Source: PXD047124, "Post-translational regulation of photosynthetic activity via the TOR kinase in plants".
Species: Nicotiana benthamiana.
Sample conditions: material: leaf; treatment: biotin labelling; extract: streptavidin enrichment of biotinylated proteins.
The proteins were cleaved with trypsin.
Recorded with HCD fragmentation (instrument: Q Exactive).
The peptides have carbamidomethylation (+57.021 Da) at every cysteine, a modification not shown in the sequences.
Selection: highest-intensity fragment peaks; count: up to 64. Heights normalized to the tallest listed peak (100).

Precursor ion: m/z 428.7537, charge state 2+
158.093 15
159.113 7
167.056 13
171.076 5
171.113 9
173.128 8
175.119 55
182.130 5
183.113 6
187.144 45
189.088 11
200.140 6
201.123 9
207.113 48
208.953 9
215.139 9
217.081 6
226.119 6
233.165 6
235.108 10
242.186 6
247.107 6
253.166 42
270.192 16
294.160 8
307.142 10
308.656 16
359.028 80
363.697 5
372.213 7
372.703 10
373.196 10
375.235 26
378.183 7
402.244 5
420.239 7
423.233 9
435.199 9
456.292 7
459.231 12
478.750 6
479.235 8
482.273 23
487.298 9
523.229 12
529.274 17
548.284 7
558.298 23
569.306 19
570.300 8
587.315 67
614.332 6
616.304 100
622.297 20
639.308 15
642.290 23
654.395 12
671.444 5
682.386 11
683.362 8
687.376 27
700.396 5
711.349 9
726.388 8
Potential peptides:
  IRPDSLR (confidence 0.60)
Explained peaks: {"y1-NH3": 158.09, "y1": 175.12, "b2-NH3": 253.17, "b2": 270.19, "y5++": 294.16, "y6-NH3++": 363.70, "y6++": 372.21, "y3": 375.24, "p-NH3++": 420.24, "b4": 482.27, "b5": 569.31, "y5": 587.32, "a6": 654.40, "b6": 682.39, "y6-NH3": 726.39}